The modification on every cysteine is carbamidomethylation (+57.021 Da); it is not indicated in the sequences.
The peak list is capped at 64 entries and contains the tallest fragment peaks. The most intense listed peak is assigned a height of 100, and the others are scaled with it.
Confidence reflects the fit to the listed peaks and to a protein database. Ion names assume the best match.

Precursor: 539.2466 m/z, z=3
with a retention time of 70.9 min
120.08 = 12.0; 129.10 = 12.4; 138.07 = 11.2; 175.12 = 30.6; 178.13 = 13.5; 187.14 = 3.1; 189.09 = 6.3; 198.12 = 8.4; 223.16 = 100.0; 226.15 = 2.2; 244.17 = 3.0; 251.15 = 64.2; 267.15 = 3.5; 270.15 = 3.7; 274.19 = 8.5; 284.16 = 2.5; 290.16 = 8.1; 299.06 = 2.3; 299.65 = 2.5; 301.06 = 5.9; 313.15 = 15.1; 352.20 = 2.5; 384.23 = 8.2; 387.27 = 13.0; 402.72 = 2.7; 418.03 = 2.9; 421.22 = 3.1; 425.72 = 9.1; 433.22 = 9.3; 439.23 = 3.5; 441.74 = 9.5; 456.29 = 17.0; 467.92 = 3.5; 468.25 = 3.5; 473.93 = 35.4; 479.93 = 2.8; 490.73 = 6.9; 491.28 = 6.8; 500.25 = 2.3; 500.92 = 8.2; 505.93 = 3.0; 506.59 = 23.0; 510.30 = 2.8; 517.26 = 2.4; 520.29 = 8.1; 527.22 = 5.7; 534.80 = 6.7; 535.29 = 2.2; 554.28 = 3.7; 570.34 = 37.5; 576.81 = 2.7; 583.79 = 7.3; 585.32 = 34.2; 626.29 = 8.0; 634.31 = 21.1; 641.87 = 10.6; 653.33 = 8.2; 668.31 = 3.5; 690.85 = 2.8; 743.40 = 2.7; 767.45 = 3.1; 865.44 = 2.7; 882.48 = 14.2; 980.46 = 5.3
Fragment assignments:
* 175.12 = y1
* 189.09 = TS internal
* 223.16 = a2
* 251.15 = b2
* 274.19 = y2
* 352.20 = b3
* 387.27 = y3
* 421.22 = b4-H2O
* 425.72 = b8-H3PO4²⁺
* 433.22 = y7-H3PO4²⁺
* 439.23 = b4
* 456.29 = y4-H3PO4
* 490.73 = y8-H3PO4²⁺
* 506.59 = precursor-H3PO4³⁺
* 520.29 = b5-H2O
* 570.34 = y5-H3PO4
* 583.79 = y10-H3PO4²⁺
* 634.31 = y11-H3PO4²⁺
* 653.33 = b6
* 668.31 = y5
* 690.85 = y12-H3PO4²⁺
* 865.44 = y7-H3PO4
* 980.46 = y8-H3PO4
Candidate: HITSVDS[Phospho]KNS[Phospho]LVR
Chance of being right: 99%
Monoisotopic mass: 1614.7168 Da | Cleavages seen: 8 of 12 | Order not shown by the fragments: H1-I2, V5-D6, S7-K8, N9-S10

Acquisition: The sample was sourced from Caenorhabditis elegans. Young adult worms sonicated in PTS buffer; biotinylated proteins enriched on streptavidin agarose; reduced, alkylated, trypsin digested, detergent removed, C18 desalted. Sample conditions: material: whole animals, neuronal proteins labelled by TurboID; genotype: pkc-1(nj3) loss of function; pan-neuronal TurboID; time: young adult; extract: streptavidin-enriched proteins, phosphopeptides. enzyme=trypsin. Setup: Q Exactive HF, HCD.